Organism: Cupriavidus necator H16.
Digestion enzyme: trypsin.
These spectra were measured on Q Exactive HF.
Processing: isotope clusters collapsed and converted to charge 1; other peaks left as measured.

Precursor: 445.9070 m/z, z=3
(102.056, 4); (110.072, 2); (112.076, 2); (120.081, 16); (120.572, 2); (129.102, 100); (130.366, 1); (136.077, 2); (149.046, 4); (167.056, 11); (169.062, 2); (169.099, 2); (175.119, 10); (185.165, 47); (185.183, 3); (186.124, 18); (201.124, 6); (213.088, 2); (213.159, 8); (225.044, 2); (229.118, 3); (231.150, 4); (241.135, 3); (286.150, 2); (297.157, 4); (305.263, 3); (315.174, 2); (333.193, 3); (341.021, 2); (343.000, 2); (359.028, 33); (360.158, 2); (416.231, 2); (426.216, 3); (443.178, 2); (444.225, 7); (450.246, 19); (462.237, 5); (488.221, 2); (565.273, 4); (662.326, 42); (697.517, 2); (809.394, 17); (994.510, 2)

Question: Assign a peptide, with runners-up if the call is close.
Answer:
1. LVEGKFPDFQR (prob. 99%)

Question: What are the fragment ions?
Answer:
- 175.119: y1
- 450.246: y3
- 565.273: y4
- 662.326: y5
- 809.394: y6
- 994.510: y8
- 213.159: b2
- 286.150: y2-NH3
- 185.165: a2
- 186.124: int. GK
- 201.124: int. VE-CO
- 213.088: int. PD
- 229.118: int. VE
- 333.193: int. GKF
- 462.237: int. EGKF
- 102.056: immonium E
- 120.081: immonium F

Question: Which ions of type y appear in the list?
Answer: y1, y3, y4, y5, y6 and y8.

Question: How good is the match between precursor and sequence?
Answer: m/z (calc) = 445.9067; error = +0.7 ppm.

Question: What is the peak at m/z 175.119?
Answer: The identity of the m/z 175.119 peak is y1: the last residue (R), charge 1+.

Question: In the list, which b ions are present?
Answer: b2.